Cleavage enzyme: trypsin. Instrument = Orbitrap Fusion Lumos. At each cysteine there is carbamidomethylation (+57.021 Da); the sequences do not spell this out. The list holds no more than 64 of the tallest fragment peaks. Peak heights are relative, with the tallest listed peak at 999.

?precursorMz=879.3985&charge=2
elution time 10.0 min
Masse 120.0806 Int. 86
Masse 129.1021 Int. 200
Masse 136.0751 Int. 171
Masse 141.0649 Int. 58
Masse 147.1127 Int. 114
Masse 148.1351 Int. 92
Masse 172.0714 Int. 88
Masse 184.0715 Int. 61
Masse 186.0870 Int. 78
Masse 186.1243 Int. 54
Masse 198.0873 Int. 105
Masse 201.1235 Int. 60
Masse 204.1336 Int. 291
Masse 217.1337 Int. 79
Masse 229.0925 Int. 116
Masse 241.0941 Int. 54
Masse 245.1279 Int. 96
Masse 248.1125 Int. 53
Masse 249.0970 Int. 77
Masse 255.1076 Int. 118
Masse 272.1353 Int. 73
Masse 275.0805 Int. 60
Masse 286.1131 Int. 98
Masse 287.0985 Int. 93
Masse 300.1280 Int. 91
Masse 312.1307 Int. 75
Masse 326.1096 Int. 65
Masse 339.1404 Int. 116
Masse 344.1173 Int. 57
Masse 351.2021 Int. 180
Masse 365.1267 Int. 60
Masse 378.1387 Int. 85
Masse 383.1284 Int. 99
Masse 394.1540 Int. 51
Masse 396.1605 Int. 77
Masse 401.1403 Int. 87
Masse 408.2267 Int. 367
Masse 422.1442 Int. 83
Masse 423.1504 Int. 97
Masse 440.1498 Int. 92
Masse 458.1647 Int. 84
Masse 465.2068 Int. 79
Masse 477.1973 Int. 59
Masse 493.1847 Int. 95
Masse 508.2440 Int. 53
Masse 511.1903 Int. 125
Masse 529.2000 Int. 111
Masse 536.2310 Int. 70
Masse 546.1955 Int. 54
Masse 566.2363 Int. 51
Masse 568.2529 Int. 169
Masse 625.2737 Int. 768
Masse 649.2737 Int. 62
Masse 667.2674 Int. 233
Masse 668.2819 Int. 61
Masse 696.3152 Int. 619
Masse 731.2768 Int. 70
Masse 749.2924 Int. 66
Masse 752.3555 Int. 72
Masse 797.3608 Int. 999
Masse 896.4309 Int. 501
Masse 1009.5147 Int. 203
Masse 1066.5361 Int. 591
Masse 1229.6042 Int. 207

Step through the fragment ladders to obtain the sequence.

Charge 2+ and m/z 879.3985 put the neutral mass of the precursor at 1756.782 Da.

y series, reading in from the C-terminus, initial value water plus a proton (19.018):
y1 147.1127: +128.0949 = K
y2 204.1336: +57.0209 = G
y3 351.2021: +147.0685 = F
y4 408.2267: +57.0246 = G
y5 568.2529: +160.0262 = C(+57.02)
y6 625.2737: +57.0208 = G
y7 696.3152: +71.0415 = A
y8 797.3608: +101.0456 = T
y9 896.4309: +99.0701 = V
y10 1009.5147: +113.0838 = L/I
y11 1066.5361: +57.0214 = G
y12 1229.6042: +163.0681 = Y
The whole peptide (MH+) lies 528.19 above the last y ion, matching unidentified residues

b ladder, starting at 1.007 for a proton, read from the N-terminus:
b(n) 186.0870: +185.0797 = a gap consistent with A + N, or G + Q
b(n) 300.1280: +114.0410 = a mass that would fit N, or G + G
b(n) 529.2000: +229.0720 = a gap consistent with D + N
b(n) 749.2924: +220.0924 = a gap consistent with G + Y

So far the sequence reads [gap 185.0797][gap 114.0410][gap 229.0720]YGLVTAGCGFGK, with masses in place of the unread parts. Read L as L or I.

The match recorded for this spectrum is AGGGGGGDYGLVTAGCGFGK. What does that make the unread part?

185.0797: AGG, 185.080 by calculation
114.0410: GG, 114.043 by calculation
229.0720: GGD, 229.070 by calculation
The whole peptide comes to 1756.784 Da, against 1756.782 measured.

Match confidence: confident
Annotated peaks: immonium F 120.0806, y1-H2O+ 129.1021, immonium Y 136.0751, y1+ 147.1127, int(GGG) 172.0714, b3+ 186.0870, y2-H2O+ 186.1243, int(VT) 201.1235, y2+ 204.1336, int(GGGG) 229.0925, a5+ 272.1353, int(GCG) 275.0805, int(GGGD) 287.0985, b5+ 300.1280, b6-H2O+ 339.1404, y3+ 351.2021, int(CGF) 365.1267, b7-H2O+ 396.1605, y4+ 408.2267, b8-H2O+ 511.1903, b8+ 529.2000, y5+ 568.2529, y6+ 625.2737, y7+ 696.3152, b10-H2O+ 731.2768, b10+ 749.2924, y8+ 797.3608, y9+ 896.4309, y10+ 1009.5147, y11+ 1066.5361, y12+ 1229.6042